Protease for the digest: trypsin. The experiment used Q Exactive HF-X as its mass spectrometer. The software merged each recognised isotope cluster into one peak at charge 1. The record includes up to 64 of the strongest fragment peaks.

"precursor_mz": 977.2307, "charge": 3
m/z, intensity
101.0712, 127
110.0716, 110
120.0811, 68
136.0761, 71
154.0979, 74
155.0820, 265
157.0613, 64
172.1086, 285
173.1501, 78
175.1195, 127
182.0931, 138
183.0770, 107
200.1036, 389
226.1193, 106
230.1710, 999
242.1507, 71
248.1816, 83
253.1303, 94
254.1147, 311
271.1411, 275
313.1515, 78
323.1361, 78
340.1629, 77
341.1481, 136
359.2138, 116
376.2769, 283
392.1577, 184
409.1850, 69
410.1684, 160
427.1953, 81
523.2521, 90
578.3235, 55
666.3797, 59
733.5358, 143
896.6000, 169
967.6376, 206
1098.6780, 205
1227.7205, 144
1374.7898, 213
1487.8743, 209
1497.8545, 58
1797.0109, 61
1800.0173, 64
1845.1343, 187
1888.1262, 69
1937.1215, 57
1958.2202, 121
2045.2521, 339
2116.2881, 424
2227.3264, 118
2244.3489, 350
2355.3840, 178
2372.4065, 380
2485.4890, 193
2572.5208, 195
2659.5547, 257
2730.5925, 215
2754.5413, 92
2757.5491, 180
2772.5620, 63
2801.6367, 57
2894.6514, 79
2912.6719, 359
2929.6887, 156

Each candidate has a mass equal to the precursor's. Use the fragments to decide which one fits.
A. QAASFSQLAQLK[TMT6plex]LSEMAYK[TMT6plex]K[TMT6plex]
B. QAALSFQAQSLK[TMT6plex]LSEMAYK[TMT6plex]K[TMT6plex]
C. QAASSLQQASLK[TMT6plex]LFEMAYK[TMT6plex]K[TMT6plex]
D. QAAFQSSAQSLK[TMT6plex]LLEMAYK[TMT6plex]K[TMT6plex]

C, namely QAASSLQQASLK[TMT6plex]LFEMAYK[TMT6plex]K[TMT6plex]. Matching the b and y ions to the spectrum gives 12 for A, 11 for B, 21 for C and 11 for D.

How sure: 99%
Assigned peaks:
- intact tag, 230.1710
- y12, 2116.2881
- b2, 200.1036
- y14, 2372.4065
- y13, 2244.3489
- y11, 2045.2521
- b3-NH3, 254.1147
- a2, 172.1086
- y1, 376.2769
- b3, 271.1411
- y17, 2659.5547
- y18, 2730.5925
- y7, 1374.7898
- y8, 1487.8743
- y4, 967.6376
- y5, 1098.6780
- y16, 2572.5208
- y15, 2485.4890
- y9, 1845.1343
- y14-NH3, 2355.3840
- y3, 896.6000
- parent, 2929.6887
- y6, 1227.7205
- y2, 733.5358
- b2-H2O, 182.0931
- b4-NH3, 341.1481
- a1, 101.0712
- y10, 1958.2202
- y13-NH3, 2227.3264
- b2-NH3, 183.0770
- b3-H2O, 253.1303
- b5-H2O, 427.1953
- b4-H2O, 340.1629
- Imm-Y, 136.0761
- int. LQ, 242.1507
- Imm-F, 120.0811
- y19, 2801.6367